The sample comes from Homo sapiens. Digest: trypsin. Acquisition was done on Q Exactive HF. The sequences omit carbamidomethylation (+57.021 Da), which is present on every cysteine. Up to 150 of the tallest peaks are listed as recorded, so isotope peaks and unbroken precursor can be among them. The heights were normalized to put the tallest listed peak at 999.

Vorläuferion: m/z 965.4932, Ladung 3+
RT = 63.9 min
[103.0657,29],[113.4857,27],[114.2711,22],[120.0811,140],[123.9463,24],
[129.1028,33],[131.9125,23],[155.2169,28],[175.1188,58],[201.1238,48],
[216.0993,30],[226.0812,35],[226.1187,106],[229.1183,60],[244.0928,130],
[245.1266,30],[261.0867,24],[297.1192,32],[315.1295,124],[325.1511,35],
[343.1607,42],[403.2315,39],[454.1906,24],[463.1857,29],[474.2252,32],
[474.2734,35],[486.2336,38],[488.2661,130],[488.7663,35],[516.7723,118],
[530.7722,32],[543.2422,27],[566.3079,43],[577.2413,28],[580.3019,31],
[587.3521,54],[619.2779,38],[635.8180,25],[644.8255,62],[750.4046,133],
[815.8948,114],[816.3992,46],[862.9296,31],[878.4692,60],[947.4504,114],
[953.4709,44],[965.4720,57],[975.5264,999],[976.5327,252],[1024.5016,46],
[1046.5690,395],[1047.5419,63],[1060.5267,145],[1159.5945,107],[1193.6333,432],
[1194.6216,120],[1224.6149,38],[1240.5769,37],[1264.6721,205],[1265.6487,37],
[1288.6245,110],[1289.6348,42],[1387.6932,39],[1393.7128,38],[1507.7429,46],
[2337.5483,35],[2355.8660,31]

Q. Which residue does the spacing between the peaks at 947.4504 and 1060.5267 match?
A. The gap comes to 113.0763. The residue that fits is leucine or isoleucine (L/I), residue mass 113.0841.

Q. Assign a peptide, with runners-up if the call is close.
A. AGLSLKDM[+15.9949]DLVEVNEAFAPQYLAVER
Probability correct: 0.99

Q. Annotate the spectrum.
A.
* 975.5264 = y8
* 1193.6333 = y10
* 1046.5690 = y9
* 976.5327 = y8+i
* 1264.6721 = y11
* 1060.5267 = b10
* 120.0811 = Imm-F
* 750.4046 = y6
* 488.2661 = y8(2+)
* 244.0928 = int. NE
* 315.1295 = int. NEA
* 947.4504 = b9
* 815.8948 = b15(2+)
* 1288.6245 = b12
* 1159.5945 = b11
* 226.1187 = int. PQ
* 644.8255 = b12(2+)
* 878.4692 = y7
* 229.1183 = int. DL
* 175.1188 = y1
* 587.3521 = y5
* 201.1238 = int. LS
* 816.3992 = b15(2+)+i
* 1507.7429 = y13
* 1289.6348 = b12+i
* 343.1607 = int. EVN
* 1387.6932 = b13
* 403.2315 = y3
* 1393.7128 = y12
* 488.7663 = y8(2+)+i
* 226.0812 = int. NE-H2O
* 325.1511 = int. EVN-H2O
* 474.2734 = y4
* 530.7722 = b10(2+)
* 297.1192 = int. NEA-H2O
* 474.2252 = b9(2+)
* 580.3019 = b11(2+)
* 216.0993 = int. NE-CO
* 635.8180 = b12-H2O(2+)

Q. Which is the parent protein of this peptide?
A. 3-ketoacyl-CoA thiolase, mitochondrial (ACAA2, P42765), residues 307 to 332.

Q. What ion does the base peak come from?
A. m/z 975.5264 is y8: the last 8 residues (PQYLAVER), charge 1+.

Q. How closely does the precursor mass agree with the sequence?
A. Theoretical m/z = 965.4917, thus error = +1.6 ppm.

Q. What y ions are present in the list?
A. y1, y3, y4, y5, y6, y7, y8, y9, y10, y11, y12 and y13.